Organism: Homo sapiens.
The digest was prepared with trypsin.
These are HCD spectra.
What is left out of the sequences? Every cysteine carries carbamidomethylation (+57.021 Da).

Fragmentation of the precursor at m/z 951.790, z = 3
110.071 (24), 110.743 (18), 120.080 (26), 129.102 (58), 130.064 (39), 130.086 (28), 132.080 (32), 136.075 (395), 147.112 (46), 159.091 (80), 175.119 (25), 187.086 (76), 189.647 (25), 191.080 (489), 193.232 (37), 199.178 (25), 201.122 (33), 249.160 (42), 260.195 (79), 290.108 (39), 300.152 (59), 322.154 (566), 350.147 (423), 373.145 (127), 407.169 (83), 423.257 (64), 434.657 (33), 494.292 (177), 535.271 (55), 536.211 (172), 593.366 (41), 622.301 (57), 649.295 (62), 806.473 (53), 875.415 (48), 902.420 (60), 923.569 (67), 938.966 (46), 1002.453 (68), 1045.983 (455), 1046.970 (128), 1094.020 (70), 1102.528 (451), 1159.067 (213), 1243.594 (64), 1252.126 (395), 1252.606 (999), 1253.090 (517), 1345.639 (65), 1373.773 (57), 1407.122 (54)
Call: YWGEIISQQYNFDRDNTEVAYLK selected as M+1 (90%)
PTMs: none
Molecular formula: C130H186N32O41
Backbone bonds with an ion: 10 of 22
Residues whose order the peaks leave open: Y1-W2, S7-E18
Ions assigned: y1 at 147.112 | y2 at 260.195 | y3 at 423.257 | y4 at 494.292 | y5 at 593.366 | y17 2+ at 1045.983 | y18 2+ at 1102.528 | y19 2+ at 1159.067 | b2 at 350.147 | b3 at 407.169 | b4 at 536.211 | b5 at 649.295 | y1-H2O at 129.102 | y1-NH3 at 130.086 | y18-NH3 2+ at 1094.020 | y21-NH3 2+ at 1243.594 | a2 at 322.154 | int. IS at 201.122 | int. GEI at 300.152 | int. WGE at 373.145 | imm(F) at 120.080 | imm(Y) at 136.075 | imm(W) at 159.091